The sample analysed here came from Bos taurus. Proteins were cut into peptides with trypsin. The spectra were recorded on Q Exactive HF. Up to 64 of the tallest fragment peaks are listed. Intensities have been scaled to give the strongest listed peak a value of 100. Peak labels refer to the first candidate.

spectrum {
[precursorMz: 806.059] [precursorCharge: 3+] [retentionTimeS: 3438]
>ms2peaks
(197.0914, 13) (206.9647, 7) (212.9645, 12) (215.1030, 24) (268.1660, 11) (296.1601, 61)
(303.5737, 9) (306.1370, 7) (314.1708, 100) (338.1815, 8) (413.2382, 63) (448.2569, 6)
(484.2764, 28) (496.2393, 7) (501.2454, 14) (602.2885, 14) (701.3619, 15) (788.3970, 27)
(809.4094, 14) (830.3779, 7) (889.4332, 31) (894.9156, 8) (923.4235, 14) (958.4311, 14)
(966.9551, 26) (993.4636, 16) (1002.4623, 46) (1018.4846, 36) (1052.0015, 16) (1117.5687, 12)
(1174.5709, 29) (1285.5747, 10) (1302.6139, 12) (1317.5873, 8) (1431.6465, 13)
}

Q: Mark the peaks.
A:
197.09,b2-H2O
215.10,b2
296.16,b3-H2O
314.17,b3
338.18,y2
413.24,b4
484.28,b5
501.25,y3
602.29,y4
701.36,y5
788.40,y6
889.43,y7
894.92,y16(2+)
923.42,y17(2+)
958.43,y18-NH3(2+)
966.96,y18(2+)
993.46,y19-H2O(2+)
1002.46,y19(2+)
1018.48,y8
1052.00,y20(2+)
1117.57,y9
1174.57,y10
1302.61,y11
1431.65,y12

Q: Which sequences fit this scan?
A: [Acetyl]-ATVVASGGDGKEQGVETSVTYYR
Match confidence: 99%

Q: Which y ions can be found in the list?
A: y2, y3, y4, y5, y6, y7, y8, y9, y10, y11, y12, y16, y17, y18, y19 and y20.

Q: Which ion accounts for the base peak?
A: Assignment for m/z 314.1708: b3, i.e. the first 3 residues (ATV), charge 1+.

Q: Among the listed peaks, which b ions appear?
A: b2, b3, b4 and b5.